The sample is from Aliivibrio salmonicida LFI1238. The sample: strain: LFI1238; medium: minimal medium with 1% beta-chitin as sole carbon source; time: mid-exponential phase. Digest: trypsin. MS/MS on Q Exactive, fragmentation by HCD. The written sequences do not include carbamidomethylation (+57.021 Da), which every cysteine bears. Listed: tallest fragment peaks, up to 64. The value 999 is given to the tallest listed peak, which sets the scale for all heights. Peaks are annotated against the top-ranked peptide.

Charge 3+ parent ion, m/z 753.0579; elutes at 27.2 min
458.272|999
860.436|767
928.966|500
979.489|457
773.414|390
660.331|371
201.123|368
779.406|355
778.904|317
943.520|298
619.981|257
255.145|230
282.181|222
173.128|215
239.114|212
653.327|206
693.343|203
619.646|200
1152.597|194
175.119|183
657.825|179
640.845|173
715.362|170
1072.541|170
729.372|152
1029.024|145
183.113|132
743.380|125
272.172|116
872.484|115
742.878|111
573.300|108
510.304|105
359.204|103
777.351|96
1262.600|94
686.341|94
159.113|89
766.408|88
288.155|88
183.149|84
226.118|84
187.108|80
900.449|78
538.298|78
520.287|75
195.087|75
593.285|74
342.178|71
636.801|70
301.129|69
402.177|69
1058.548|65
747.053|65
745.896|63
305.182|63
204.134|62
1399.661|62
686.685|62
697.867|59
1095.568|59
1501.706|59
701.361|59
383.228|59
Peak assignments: 175.12 y1, 272.17 y2, 359.20 y3, 458.27 y4, 573.30 y5, 660.33 y6, 773.41 y7, 872.48 y8, 943.52 y9, 1058.55 y10, 729.37 y13++, 778.90 y14++, 860.44 y15++, 928.97 y16++, 979.49 y17++, 653.33 y17+++, 1029.02 y18++, 1072.54 y19++, 715.36 y19+++, 201.12 b2, 538.30 b5, 701.36 b6, 657.83 b11++, 693.34 b12++, 742.88 b13++, 900.45 b16++, 255.15 y2-NH3, 342.18 y3-NH3, 183.11 b2-H2O, 282.18 b3-H2O, 383.23 b4-H2O, 520.29 b5-H2O, 173.13 a2, 510.30 a5, 747.05 parent-H2O+++, 159.11 int SV-CO, 187.11 int SV, 239.11 int TH, 288.16 int SVT, 301.13 int HY, 402.18 int THY, 743.38 b13++ 13C, 779.41 y14++ 13C
Possible identities:
1. ISVTHYVNREDAVLSDVSPR | 0.99
Modified residues: none; Formula: C97H157N29O33; Precursor error: +0.9 ppm; Cleavages seen: 17 of 19; Protein's organism: Aliivibrio salmonicida; Neutral mass: 2256.152 Da